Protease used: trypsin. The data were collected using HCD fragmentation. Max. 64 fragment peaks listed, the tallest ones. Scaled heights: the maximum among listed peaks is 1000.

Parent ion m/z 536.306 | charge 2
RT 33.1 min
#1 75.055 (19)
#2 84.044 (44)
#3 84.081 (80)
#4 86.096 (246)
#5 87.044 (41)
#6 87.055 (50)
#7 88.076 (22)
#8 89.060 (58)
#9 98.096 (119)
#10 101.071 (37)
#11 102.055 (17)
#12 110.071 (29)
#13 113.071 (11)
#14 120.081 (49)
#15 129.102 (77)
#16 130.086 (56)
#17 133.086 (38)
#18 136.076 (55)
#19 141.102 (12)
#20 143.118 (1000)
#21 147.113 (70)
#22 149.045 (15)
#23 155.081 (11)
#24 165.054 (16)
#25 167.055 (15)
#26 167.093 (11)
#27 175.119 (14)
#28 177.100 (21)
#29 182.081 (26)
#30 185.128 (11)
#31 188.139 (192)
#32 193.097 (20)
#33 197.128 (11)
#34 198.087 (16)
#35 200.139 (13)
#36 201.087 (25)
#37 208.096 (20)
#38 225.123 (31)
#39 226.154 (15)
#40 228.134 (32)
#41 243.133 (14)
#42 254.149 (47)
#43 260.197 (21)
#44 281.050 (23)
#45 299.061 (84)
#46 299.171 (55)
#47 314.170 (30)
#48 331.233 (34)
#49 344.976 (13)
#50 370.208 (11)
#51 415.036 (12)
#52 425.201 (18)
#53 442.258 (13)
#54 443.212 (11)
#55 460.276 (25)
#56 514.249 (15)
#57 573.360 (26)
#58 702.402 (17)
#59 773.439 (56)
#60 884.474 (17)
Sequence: [Carbamidomethyl]-LQAEIEALK, probability 0.75
Explained peaks:
#1 75.055 (19) unknown
#2 84.044 (44) Imm-E-H2O
#3 84.081 (80) Imm-K-NH3
#4 86.096 (246) Imm-L/I
#5 87.044 (41) unknown
#6 87.055 (50) unknown
#7 88.076 (22) unknown
#8 89.060 (58) unknown
#9 98.096 (119) unknown
#10 101.071 (37) Imm-Q
#11 102.055 (17) Imm-E
#12 110.071 (29) unknown
#13 113.071 (11) unknown
#14 120.081 (49) unknown
#15 129.102 (77) y1-H2O+
#16 130.086 (56) y1-NH3+
#17 133.086 (38) unknown
#18 136.076 (55) unknown
#19 141.102 (12) unknown
#20 143.118 (1000) a1+
#21 147.113 (70) y1+
#22 149.045 (15) unknown
#23 155.081 (11) unknown
#24 165.054 (16) unknown
#25 167.055 (15) unknown
#26 167.093 (11) unknown
#27 175.119 (14) unknown
#28 177.100 (21) unknown
#29 182.081 (26) unknown
#30 185.128 (11) internal AL
#31 188.139 (192) unknown
#32 193.097 (20) unknown
#33 197.128 (11) unknown
#34 198.087 (16) unknown
#35 200.139 (13) unknown
#36 201.087 (25) internal AE
#37 208.096 (20) unknown
#38 225.123 (31) internal EI-H2O
#39 226.154 (15) unknown
#40 228.134 (32) unknown
#41 243.133 (14) internal EI
#42 254.149 (47) unknown
#43 260.197 (21) y2+
#44 281.050 (23) unknown
#45 299.061 (84) unknown
#46 299.171 (55) b2+
#47 314.170 (30) internal AEI
#48 331.233 (34) y3+
#49 344.976 (13) unknown
#50 370.208 (11) b3+
#51 415.036 (12) unknown
#52 425.201 (18) unknown
#53 442.258 (13) unknown
#54 443.212 (11) internal AEIE
#55 460.276 (25) y4+
#56 514.249 (15) unknown
#57 573.360 (26) y5+
#58 702.402 (17) y6+
#59 773.439 (56) y7+
#60 884.474 (17) y8-NH3+